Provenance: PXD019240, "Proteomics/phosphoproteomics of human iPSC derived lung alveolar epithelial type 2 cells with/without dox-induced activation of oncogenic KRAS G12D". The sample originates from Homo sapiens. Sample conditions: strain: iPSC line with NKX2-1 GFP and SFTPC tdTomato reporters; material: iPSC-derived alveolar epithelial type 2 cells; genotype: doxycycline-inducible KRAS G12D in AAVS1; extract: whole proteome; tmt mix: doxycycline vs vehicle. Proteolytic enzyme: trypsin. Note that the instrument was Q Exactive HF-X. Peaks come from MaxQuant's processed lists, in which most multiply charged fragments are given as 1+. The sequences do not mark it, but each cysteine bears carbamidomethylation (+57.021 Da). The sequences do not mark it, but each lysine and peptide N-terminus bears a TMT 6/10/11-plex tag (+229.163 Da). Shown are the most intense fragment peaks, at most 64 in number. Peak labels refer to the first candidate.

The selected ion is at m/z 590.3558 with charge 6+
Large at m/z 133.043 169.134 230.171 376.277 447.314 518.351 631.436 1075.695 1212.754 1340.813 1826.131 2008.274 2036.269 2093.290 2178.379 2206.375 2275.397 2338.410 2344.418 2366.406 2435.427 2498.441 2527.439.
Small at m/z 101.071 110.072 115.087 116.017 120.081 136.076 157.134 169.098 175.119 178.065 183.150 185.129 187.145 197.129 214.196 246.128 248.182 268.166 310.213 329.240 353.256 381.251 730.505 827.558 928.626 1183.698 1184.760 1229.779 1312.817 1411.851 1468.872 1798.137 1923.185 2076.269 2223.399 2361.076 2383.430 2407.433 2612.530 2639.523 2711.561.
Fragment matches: 1826.131 is b10, 2093.290 is b13, 2206.375 is b14, 447.314 is y2, 518.351 is y3, 376.277 is y1, 2036.269 is b12, 1212.754 is b6, 2178.379 is a14, 2338.410 is a15, 1340.813 is b7, 631.436 is y4, 230.171 is intact tag, 133.043 is imm(C(cam)), 2366.406 is b15, 169.134 is int PV-CO, 1075.695 is b5, 2008.274 is a12, 928.626 is b4, 1411.851 is b8, 197.129 is int PV, 110.072 is imm(H), 827.558 is y6, 1798.137 is a10, 1184.760 is a6, 1923.185 is b11, 2639.523 is b17, 1183.698 is b15++, 1468.872 is b9, 157.134 is int IA-CO, 120.081 is imm(F), 268.166 is int PIG, 169.098 is int AP, 1312.817 is a7, 381.251 is int PIGL, 310.213 is int PVL, 185.129 is int IA, 730.505 is y5, 2076.269 is b13-NH3, 101.071 is imm(Q), 329.240 is b1
Possible identities: {"VLKEFHQAGKPIGLCCIAPVLAAK": "confident, 99%"}
Modifications: only the fixed ones
Formula: C151[13C]16H278N36[15N]4O38S2
Calculated mass: 3536.0910 Da
Protein match: Glutamine amidotransferase-like class 1 domain-containing protein 3, mitochondrial (GATD3, P0DPI2)
Protein positions: 162-185
Species: Homo sapiens
Precursor neutral mass: 3536.091 Da
Order not shown by the fragments: L2-E4, C16-I17